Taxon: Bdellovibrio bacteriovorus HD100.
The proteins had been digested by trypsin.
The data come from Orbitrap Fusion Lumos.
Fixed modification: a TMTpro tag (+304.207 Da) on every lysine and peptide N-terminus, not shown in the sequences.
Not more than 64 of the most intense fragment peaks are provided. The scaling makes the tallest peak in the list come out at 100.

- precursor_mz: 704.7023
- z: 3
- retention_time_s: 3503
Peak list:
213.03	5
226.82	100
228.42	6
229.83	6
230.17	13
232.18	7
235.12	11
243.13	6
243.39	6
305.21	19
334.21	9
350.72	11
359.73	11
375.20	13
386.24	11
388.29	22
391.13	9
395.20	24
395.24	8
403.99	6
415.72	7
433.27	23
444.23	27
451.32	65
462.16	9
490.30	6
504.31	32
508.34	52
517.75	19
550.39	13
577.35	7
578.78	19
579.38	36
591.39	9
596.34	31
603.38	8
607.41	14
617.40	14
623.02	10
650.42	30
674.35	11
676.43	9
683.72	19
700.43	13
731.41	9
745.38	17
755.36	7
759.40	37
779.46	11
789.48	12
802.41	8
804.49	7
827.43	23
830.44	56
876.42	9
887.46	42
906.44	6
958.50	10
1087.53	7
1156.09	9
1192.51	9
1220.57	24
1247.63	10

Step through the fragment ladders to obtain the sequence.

The precursor ion (m/z 704.7023, charge 3+) has a neutral mass of 2111.085 Da.

y series, C-terminal residue first, counted from water plus a proton (19.018):
y1 451.32: +432.30 = K(+304.21)
y2 508.34: +57.02 = G
y3 579.38: +71.04 = A
y4 650.42: +71.04 = A
y5 779.46: +129.04 = E
What remains between the final y ion and the whole peptide (MH+)? 1332.63 = a stretch of undetermined residues

The b ladder begins at 1.007 (a proton) and is read from the N-terminus:
b1 433.27: +432.26 = Q with the terminal +304.21
b2 596.34: +163.07 = Y
b3 759.40: +163.06 = Y
b4 830.44: +71.04 = A
b5 887.46: +57.02 = G
b ion 1220.57: +333.11 = tentatively M(+15.99) + W, order unknown

b 1220.57 plus y 779.46 differs from the neutral mass plus two protons by 113.07 = L/I

So far the sequence reads QYYAG[333.11 Da]LEAAGK, with masses in place of the unread parts. Any L could be I.

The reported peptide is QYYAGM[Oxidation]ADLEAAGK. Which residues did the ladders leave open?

333.11: M[Oxidation]AD, 333.099 by calculation
The peptide's calculated mass is 2111.085 Da.

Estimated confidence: 99%
Annotated peaks: [(305.21, "tag ion"), (391.13, "int(GM[Oxidation]AD)"), (433.27, "b1"), (451.32, "y1"), (508.34, "y2"), (579.38, "y3"), (596.34, "b2"), (650.42, "y4"), (731.41, "a3"), (759.40, "b3"), (779.46, "y5"), (830.44, "b4"), (887.46, "b5"), (1087.53, "b7-H2O"), (1220.57, "b8")]